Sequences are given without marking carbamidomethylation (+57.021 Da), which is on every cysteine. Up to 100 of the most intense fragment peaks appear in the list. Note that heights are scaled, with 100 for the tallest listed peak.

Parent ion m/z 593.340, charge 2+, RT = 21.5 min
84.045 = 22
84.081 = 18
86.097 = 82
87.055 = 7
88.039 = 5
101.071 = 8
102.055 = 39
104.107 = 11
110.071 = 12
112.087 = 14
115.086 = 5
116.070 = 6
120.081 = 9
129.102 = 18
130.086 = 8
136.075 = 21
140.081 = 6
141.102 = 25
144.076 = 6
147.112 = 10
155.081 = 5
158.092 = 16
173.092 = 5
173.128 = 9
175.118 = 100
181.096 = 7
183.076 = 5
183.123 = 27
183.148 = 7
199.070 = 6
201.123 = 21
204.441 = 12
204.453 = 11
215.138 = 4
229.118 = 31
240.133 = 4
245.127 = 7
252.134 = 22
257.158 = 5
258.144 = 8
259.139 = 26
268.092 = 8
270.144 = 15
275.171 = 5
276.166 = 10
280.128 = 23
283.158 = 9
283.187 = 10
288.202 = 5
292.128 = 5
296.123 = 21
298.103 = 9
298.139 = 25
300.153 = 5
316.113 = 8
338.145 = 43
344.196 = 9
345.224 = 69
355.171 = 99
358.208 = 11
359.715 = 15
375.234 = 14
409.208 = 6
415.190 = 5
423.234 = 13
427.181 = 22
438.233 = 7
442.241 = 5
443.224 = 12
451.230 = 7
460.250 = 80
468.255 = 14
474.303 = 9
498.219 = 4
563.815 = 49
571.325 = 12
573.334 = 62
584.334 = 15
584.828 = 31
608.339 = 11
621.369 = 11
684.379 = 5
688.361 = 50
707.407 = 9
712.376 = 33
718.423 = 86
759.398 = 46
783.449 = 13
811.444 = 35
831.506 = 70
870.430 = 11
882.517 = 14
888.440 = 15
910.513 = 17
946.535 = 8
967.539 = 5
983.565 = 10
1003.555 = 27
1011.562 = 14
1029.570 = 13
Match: (+26)-RGDLPFVVTR
Confidence in the match: 90%
Calculated mass: 1184.6666 Da; Share of listed intensity explained: 50%; Bonds covered: 9 of 9; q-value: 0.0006; From protein: Myosin-9 (Myh9, Q8VDD5); Location: 1923-1932; Species: Mus musculus; Observed mass: 1184.665 Da; Order not shown by the fragments: none
Marked peaks: 86.097 (imm. L/I), 88.039 (imm. D), 112.087 (imm. R-NH3), 120.081 (imm. F), 158.092 (y1-NH3), 173.128 (int(VT-CO)), 175.118 (y1), 183.123 (b1), 201.123 (int(VT)), 229.118 (int(DL)), 245.127 (int(PF)), 259.139 (y2-NH3), 276.166 (y2), 283.158 (b5 2+), 338.145 (b3-NH3), 344.196 (int(PFV)), 355.171 (b3), 358.208 (y3-NH3), 359.715 (y6 2+), 375.234 (y3), 451.230 (b4-NH3), 468.255 (b4), 474.303 (y4), 584.334 (precursor-H2O 2+), 584.828 (precursor-NH3 2+), 621.369 (y5), 684.379 (a6), 712.376 (b6), 718.423 (y6), 783.449 (a7), 811.444 (b7), 831.506 (y7), 882.517 (a8), 910.513 (b8), 946.535 (y8), 983.565 (a9), 1003.555 (y9), 1011.562 (b9)

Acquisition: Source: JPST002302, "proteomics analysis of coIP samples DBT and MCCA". The sample is from Mus musculus. Peptides were generated by digestion with trypsin. Recorded with HCD fragmentation (instrument: Q Exactive).